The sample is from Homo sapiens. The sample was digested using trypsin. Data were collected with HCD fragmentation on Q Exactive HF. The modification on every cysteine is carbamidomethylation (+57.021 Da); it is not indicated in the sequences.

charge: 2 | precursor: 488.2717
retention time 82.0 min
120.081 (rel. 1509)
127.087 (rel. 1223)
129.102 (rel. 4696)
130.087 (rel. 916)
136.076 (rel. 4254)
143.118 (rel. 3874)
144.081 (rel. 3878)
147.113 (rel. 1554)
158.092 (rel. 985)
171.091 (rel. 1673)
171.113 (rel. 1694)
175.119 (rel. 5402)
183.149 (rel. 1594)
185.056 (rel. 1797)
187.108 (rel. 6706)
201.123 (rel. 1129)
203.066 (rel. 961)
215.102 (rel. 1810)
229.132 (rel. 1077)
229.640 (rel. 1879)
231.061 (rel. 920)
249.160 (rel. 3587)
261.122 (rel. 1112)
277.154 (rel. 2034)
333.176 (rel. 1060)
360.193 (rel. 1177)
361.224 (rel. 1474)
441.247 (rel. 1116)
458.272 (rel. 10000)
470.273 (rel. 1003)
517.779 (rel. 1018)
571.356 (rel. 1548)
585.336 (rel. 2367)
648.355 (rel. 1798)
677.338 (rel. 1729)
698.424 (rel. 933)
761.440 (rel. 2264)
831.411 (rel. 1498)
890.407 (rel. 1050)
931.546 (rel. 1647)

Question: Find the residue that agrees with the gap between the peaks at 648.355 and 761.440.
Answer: That is a gap of 113.085, so it matches leucine or isoleucine (L/I) (residue mass 113.084).

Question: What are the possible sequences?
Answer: DVLTTIGEK, 99%

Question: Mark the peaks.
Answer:
* 129.102 = y1-H2O
* 130.087 = y1-NH3
* 147.113 = y1
* 187.108 = a2
* 215.102 = b2
* 333.176 = y3
* 648.355 = y6
* 761.440 = y7

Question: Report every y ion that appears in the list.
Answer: y1, y3, y6 and y7.